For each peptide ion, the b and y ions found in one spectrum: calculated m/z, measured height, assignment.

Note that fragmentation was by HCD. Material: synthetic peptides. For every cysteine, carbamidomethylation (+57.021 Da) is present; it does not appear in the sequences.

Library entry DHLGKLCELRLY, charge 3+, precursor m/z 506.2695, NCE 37
182.081	8 "y1"
253.093	100 "b2"
276.150	1 "b5(2+)"
295.165	3 "y2"
332.692	2 "b6(2+)"
366.177	18 "b3"
412.708	1 "b7(2+)"
423.199	5 "b4"
427.215	2 "y6(2+)"
451.266	9 "y3"
483.758	2 "y7(2+)"
547.805	8 "y8(2+)"
551.294	4 "b5"
564.350	32 "y4"
576.316	20 "y9(2+)"
632.858	14 "y10(2+)"
693.393	29 "y5"
853.424	57 "y6"
966.508	30 "y7"
1151.624	3 "y9"

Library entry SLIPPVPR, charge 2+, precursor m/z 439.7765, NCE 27
201.123	34 "b2"
234.650	4 "y4(2+)"
272.172	2 "y2"
283.176	100 "y5(2+)"
314.207	6 "b3"
339.719	3 "y6(2+)"
468.293	20 "y4"
565.346	93 "y5"
678.430	7 "y6"

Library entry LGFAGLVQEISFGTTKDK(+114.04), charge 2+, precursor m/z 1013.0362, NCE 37
171.113	14 "b2"
318.181	33 "b3"
389.218	9 "b4"
446.240	52 "b5"
504.278	59 "y3"
559.324	20 "b6"
605.325	62 "y4"
658.392	8 "b7"
706.373	30 "y5"
763.394	81 "y6"
910.463	53 "y7"
997.495	100 "y8"
1110.579	45 "y9"
1239.622	35 "y10"
1367.680	23 "y11"
1466.749	32 "y12"
1636.854	7 "y14"

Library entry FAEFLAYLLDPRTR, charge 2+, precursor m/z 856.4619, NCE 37
175.119	4 "y1"
219.113	19 "b2"
276.167	3 "y2"
348.155	30 "b3"
517.293	2 "y8(2+)"
529.320	100 "y4"
552.812	2 "y9(2+)"
608.308	4 "b5"
609.354	2 "y10(2+)"
644.347	2 "y5"
679.345	5 "b6"
682.888	2 "y11(2+)"
747.409	2 "y12(2+)"
757.432	2 "y6"
782.928	1 "y13(2+)"
842.408	3 "b7"
870.516	3 "y7"
955.492	1 "b8"
1033.579	4 "y8"
1104.616	5 "y9"
1217.700	2 "y10"

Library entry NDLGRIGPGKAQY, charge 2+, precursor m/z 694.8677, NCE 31
182.081	17 "y1"
230.077	7 "b2"
310.140	17 "y2"
343.161	46 "b3"
381.177	12 "y3"
504.783	10 "b10(2+)"
509.272	4 "y4"
523.791	28 "y10(2+)"
540.301	41 "b11(2+)"
604.331	100 "b12(2+)"
663.346	11 "y6"
669.368	12 "b6"
726.389	11 "b7"
880.464	10 "b9"
1008.559	41 "b10"
1046.574	12 "y10"
1079.596	36 "b11"
1207.654	5 "b12"